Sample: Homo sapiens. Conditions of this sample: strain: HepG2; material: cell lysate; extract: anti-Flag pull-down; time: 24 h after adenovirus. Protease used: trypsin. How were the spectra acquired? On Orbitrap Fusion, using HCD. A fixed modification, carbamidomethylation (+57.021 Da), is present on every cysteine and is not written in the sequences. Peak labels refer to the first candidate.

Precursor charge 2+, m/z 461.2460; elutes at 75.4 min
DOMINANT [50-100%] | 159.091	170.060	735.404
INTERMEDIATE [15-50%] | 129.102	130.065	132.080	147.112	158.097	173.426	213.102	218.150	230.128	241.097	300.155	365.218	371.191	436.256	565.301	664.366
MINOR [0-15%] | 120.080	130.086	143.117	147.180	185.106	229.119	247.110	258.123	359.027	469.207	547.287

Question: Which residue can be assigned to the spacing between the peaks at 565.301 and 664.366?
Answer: Gap 99.065: valine (V), residue mass 99.068.

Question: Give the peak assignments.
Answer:
m/z 120.080: imm F
m/z 129.102: y1-H2O
m/z 130.086: y1-NH3
m/z 147.112: y1
m/z 159.091: imm W
m/z 218.150: y2
m/z 229.119: internal-VE
m/z 230.128: a2
m/z 258.123: b2
m/z 300.155: internal-AVE
m/z 365.218: y3
m/z 371.191: internal-AVEA
m/z 436.256: y4
m/z 547.287: y5-H2O
m/z 565.301: y5
m/z 664.366: y6
m/z 735.404: y7

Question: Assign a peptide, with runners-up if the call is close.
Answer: WAVEAFAK
Estimated confidence: 99%

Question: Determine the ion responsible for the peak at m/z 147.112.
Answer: The ion y1 gives the peak at m/z 147.112; it corresponds to the last residue (K), charge 1+.

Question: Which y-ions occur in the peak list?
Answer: y1, y2, y3, y4, y5, y6 and y7.

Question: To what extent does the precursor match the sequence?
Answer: The computed m/z is 461.2451; the error is therefore +2.0 ppm.

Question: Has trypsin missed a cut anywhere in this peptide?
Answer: None were missed.